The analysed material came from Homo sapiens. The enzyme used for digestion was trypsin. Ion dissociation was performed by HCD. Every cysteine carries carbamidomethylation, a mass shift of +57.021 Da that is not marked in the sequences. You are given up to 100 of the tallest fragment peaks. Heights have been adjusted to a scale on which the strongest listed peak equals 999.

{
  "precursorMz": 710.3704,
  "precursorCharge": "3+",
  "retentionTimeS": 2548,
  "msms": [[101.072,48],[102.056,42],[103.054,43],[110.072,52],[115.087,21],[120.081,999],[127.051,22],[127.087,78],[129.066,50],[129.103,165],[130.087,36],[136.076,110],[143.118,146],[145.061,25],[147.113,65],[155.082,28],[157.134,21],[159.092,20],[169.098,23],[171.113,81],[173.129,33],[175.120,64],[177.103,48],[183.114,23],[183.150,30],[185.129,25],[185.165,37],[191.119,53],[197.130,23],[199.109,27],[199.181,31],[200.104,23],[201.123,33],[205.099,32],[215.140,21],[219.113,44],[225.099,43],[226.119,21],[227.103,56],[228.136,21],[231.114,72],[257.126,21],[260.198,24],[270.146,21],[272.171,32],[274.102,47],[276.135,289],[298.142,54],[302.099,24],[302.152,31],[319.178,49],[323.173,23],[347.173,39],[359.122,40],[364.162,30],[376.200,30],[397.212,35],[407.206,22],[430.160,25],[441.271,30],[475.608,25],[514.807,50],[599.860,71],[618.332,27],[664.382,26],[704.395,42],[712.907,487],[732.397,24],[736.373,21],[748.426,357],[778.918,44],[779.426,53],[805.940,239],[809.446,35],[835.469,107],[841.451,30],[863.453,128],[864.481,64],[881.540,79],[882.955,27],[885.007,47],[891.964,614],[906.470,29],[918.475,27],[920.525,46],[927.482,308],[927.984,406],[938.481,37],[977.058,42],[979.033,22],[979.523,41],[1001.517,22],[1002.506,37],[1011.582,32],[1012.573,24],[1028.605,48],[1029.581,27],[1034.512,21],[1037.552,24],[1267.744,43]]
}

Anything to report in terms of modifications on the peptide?
The answer is yes: deamidation on Q10.

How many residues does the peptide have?
A total of 21 residues.

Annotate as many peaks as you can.
175.120 [y1 +R], 272.171 [y2 +P], 881.540 [y8], 441.271 [y8^2], 1028.605 [y9 +F], 514.807 [y9^2], 599.860 [y11^2 +AV], 664.382 [y12^2 +Q[Deamidated]], 712.907 [y13^2 +P], 748.426 [y14^2 +A], 805.940 [y15^2 +D], 863.453 [y16^2 +D], 891.964 [y17^2 +G], 927.482 [y18^2 +A], 129.066 [b2 +AG], 276.135 [b3 +F], 347.173 [b4 +A], 1011.582 [y9-NH3], 704.395 [y13-NH3^2], 882.955 [y17-H2O^2], 918.475 [y18-H2O^2], 101.072 [a2], 319.178 [a4], 143.118 [int(AV-CO)], 169.098 [int(AP)], 171.113 [int(AV)], 173.129 [int(SI-CO)], 177.103 [int(GF-CO)], 183.114 [int(SI-H2O)], 191.119 [int(FA-CO)], 199.109 [int(PQ[Deamidated]-CO)], 201.123 [int(SI)], 205.099 [int(GF)], 219.113 [int(FA)], 227.103 [int(PQ[Deamidated])], 298.142 [int(APQ[Deamidated])], 302.099 [int(DDA)], 359.122 [int(AGDD)], 397.212 [int(PQ[Deamidated]AV)], 120.081 [imm. F], 927.984 [y18^2+i]

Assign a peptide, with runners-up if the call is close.
1. AGFAGDDAPQ[Deamidated]AVFPSIVGRPR | 99%